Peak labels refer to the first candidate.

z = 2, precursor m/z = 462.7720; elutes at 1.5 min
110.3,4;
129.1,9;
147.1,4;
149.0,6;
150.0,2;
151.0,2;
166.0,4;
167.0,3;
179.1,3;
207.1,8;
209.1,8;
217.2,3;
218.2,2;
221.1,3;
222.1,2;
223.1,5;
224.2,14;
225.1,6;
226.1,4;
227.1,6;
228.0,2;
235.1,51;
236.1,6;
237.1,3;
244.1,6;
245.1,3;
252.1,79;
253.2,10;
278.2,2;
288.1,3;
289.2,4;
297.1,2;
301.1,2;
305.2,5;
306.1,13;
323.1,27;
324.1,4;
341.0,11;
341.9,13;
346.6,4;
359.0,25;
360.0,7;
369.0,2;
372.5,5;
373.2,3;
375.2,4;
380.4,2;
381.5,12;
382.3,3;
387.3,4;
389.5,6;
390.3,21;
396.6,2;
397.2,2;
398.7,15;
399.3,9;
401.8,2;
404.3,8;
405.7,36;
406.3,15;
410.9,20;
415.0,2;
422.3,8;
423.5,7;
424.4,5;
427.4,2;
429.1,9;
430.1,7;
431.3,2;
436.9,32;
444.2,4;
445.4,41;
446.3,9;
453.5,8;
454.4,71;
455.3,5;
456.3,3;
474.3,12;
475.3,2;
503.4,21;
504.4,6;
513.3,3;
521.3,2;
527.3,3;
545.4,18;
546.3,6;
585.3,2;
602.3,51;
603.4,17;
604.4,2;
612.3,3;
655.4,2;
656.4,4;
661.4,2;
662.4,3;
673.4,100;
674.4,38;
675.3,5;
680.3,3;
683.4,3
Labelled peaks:
129.1  y1-H2O
147.1  y1
224.2  a2
235.1  b2-NH3
252.1  b2
305.2  b3-H2O
306.1  b3-NH3
323.1  b3
405.7  y7^2+
503.4  y4
504.4  y4 isotope
521.3  b5
585.3  y5-NH3
602.3  y5
603.4  y5 isotope
655.4  y6-H2O
673.4  y6
674.4  y6 isotope
Assignment: NHAVVTRK (confidence 99%)
Modifications: none
Chemical formula: C39H69N15O11
Explained intensity: 44%
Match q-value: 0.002
Residues the ladder does not order: T6-R7

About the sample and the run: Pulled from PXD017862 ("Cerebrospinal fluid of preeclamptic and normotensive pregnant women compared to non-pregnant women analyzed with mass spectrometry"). Biological source: Homo sapiens. The sample: material: cerebrospinal fluid; clinical group: non-pregnant. Proteolysis was carried out with trypsin. Mass spectrometer: Orbitrap Fusion Lumos. Fragmentation method: HCD. Fragments were measured at unit resolution, so match them within 0.5 m/z.